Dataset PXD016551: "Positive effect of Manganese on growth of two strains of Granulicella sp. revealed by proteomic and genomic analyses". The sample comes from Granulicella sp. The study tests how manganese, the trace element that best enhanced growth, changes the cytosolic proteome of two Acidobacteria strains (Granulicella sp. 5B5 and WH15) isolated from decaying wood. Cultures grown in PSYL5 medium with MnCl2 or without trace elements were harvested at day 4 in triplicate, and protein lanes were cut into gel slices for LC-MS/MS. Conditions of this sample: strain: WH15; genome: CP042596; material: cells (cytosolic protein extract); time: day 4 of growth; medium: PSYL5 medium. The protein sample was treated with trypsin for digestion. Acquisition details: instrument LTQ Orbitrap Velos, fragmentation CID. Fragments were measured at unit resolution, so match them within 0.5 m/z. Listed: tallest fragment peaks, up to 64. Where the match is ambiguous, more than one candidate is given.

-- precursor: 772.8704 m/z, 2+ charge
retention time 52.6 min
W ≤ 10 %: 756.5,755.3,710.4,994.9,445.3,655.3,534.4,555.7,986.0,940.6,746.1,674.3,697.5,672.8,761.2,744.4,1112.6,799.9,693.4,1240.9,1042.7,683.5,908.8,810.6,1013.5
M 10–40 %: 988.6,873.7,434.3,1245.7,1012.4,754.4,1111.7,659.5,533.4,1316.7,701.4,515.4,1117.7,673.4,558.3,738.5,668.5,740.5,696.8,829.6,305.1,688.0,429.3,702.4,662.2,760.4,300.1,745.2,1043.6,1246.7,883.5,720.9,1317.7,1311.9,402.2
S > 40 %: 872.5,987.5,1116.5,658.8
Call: DLAEEDPLEVEASK
ID confidence: 99%
Mods: none | Share of listed intensity explained: 61% | Order taken from the database: D1-L2, P7-L8, A12-K14
Fragment annotation: {"300.1": "b3", "305.1": "y3", "429.3": "b4", "434.3": "y4", "533.4": "y5", "534.4": "y5 isotope", "558.3": "b5", "655.3": "b6-H2O", "658.8": "y12^2+", "673.4": "b6", "674.3": "b6 isotope", "872.5": "y8", "873.7": "y8 isotope", "883.5": "b8", "987.5": "y9", "988.6": "y9 isotope", "1012.4": "b9", "1013.5": "b9 isotope", "1111.7": "b10", "1112.6": "b10 isotope", "1116.5": "y10", "1117.7": "y10 isotope", "1245.7": "y11", "1246.7": "y11 isotope", "1316.7": "y12", "1317.7": "y12 isotope"}